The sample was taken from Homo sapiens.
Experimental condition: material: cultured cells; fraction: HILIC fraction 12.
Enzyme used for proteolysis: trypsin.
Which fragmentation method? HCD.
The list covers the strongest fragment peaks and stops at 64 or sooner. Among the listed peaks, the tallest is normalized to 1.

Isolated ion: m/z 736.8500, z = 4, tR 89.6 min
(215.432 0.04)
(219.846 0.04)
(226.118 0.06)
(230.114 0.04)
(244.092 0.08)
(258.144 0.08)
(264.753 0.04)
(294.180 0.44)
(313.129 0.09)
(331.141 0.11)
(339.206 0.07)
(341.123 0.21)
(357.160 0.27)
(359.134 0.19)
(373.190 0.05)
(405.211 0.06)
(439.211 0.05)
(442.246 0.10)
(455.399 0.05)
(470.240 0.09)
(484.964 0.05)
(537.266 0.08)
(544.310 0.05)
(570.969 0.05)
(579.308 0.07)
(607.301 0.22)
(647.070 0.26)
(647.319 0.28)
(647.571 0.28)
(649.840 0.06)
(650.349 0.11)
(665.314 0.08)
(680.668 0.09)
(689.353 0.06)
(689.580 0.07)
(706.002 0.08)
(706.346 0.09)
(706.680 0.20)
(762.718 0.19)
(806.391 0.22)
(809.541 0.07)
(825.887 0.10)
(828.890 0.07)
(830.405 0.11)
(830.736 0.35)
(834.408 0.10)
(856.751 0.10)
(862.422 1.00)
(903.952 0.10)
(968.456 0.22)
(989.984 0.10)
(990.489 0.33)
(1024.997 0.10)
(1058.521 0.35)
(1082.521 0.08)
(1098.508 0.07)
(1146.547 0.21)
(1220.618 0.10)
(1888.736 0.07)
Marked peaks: 294.180 y2; 537.266 y4; 650.349 y5; 903.952 y14^2; 989.984 y16^2; 1058.521 y17^2; 706.002 y17^3; 762.718 y19^3; 806.391 y20^3; 862.422 y22^3; 647.070 y22^4; 359.134 b3; 405.211 y3-18; 341.123 b3-18; 331.141 a3; 357.160 PAMG internal; 373.190 AMGI internal; 439.211 MGIH internal; 470.240 PAMGI internal; 607.301 PAMGIH internal; 647.319 y22^4 13C; 647.571 y22^4 13C2; 990.489 y16^2 13C
Candidates:
- DGWPAMGIHGDKSQQERDWVLNEFK as its M+1 isotope: 90%
Chemical formula: C130H191N37O40S
Intensity explained: 61%
Protein match: Probable ATP-dependent RNA helicase DDX5 (DDX5, P17844)
Position in protein: 364-388
Residues the ladder does not order: D1-W3, P4-A5, G7-I8, G10-D11, K12-V20, N22-E23, F24-K25